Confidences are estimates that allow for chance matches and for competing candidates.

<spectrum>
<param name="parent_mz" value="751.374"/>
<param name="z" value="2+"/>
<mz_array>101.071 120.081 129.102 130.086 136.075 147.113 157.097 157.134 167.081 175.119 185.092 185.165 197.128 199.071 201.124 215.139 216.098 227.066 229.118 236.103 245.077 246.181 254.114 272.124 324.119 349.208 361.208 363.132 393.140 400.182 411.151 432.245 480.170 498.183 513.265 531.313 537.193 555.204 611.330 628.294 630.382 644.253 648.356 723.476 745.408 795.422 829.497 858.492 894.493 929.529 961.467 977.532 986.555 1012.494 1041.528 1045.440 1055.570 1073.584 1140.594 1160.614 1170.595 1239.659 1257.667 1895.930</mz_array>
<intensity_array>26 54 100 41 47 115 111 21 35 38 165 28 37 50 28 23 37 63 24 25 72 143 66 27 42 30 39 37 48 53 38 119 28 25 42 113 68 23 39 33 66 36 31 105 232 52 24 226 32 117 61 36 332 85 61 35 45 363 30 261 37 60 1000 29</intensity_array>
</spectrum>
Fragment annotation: y1 +K (147.113); y2 +V (246.181); y3 +D (361.208); y4 +A (432.245); y5 +V (531.313); y6 +V (630.382); y7 +D (745.408); y8 +I (858.492); y9 +A (929.529); y10 +G (986.555); y11 +S (1073.584); y12 +S (1160.614); y13 +P (1257.667); b2 +ED (245.077); b7 (644.253); y1-H2O (129.102); y1-NH3 (130.086); y11-H2O (1055.570); y13-H2O (1239.659); b2-H2O (227.066); b3-H2O (324.119); b4-H2O (411.151); b5-H2O (498.183); b6-H2O (555.204); internal PS-CO (157.097); internal PS-H2O (167.081); internal PS (185.092); internal ID-CO (201.124); internal SGA (216.098); internal ID (229.118); internal PSS-H2O (254.114); internal PSS (272.124); internal PSSGA (400.182); internal PSSGAI (513.265)
Top candidate: EDPSSGAIDVVADVK
How sure: secure, 99%
Modifications: none
Formula: C63H104N16O26
Monoisotopic mass: 1500.7308 Da
Bond coverage: 13 of 14
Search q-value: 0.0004
Neutral mass: 1500.733 Da
Order not shown by the fragments: E1-D2

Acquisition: The sample under study is from Nicotiana benthamiana. Sample details: material: leaf nuclear fractions and isolated Cajal bodies; extract: fluorescence-activated sorted nuclei and particles, crosslink reversed; method: label-free, Orbitrap Exploris 480, top20 HCD; pooled peak list. Peptides were produced with trypsin as the protease. Where isotope peaks gave a fragment's charge, it was converted to its singly charged m/z.